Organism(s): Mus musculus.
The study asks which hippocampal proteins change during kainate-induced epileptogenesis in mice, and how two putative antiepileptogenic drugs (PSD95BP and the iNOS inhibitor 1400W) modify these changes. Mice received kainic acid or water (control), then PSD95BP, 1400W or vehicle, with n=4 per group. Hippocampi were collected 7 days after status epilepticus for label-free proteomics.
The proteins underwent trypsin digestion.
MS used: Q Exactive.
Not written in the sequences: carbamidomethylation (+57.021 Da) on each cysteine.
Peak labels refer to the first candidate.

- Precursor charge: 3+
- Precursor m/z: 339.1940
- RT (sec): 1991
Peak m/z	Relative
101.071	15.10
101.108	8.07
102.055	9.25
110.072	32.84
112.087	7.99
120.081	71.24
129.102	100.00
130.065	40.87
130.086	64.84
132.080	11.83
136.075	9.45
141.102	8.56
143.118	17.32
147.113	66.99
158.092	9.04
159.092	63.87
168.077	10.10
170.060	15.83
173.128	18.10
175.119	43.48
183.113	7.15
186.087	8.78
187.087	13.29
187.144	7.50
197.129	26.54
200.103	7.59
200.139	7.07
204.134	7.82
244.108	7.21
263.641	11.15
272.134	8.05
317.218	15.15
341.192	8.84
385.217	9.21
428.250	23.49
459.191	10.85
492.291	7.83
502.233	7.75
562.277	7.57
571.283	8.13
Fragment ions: y1 = 147.113, y3 = 317.218, b2 = 200.139, b4 = 385.217, y1-H2O = 129.102, y1-NH3 = 130.086, y4-NH3 = 428.250, b2-NH3 = 183.113, a1 = 101.108, Imm-Q = 101.071, Imm-W = 159.092
Peptide: KAQGWQGLK (0.99)
Formula: C46H74N14O12 | Precursor error: -0.9 ppm | Bonds covered: 4 of 8 | Taxon: Mus musculus | Order not fixed by the main ion series: K1-A2, Q3-G4, W5-Q6, G7-L8